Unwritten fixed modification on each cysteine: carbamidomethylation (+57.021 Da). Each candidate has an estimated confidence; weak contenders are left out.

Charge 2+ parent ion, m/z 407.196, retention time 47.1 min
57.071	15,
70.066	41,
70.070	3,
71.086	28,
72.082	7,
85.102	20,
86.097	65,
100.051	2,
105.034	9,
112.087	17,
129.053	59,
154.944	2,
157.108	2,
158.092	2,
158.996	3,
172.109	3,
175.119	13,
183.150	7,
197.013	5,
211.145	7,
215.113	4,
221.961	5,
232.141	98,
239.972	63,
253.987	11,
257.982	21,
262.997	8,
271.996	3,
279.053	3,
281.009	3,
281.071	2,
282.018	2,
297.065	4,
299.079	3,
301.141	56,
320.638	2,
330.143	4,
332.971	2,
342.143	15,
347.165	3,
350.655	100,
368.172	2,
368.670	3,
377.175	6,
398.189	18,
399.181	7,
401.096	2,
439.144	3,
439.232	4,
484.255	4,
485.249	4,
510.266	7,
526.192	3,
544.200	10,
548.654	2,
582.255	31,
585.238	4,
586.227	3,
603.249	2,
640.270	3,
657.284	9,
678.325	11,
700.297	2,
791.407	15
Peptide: LPAYDGR with a sodium ion in place of a proton (+21.982 Da); the site is not settled
Estimated probability: 85%
Fragment annotation:
- y1, 175.119
- y2, 232.141
- y5, 603.249
- y6, 700.297
- y6(2+), 350.655
- b2, 211.145
- b5, 582.255
- y1-H2O, 157.108
- y1-NH3, 158.092
- y2-NH3, 215.113
- y5-H2O, 585.238
- y5-NH3, 586.227
- y6-NH3(2+), 342.143
- a2, 183.150
- precursor-H2O(2+), 398.189
- int(PAYD[+21.9819]G), 526.192
- immonium P, 70.066
- immonium L/I, 86.097
- immonium R-NH3, 112.087

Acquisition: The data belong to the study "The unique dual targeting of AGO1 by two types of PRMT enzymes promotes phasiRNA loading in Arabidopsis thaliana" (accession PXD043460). The specimen is from Arabidopsis thaliana. Sample conditions: extract: in-gel trypsin digest. Peptides were produced with trypsin as the protease. Instrument of acquisition: Q Exactive.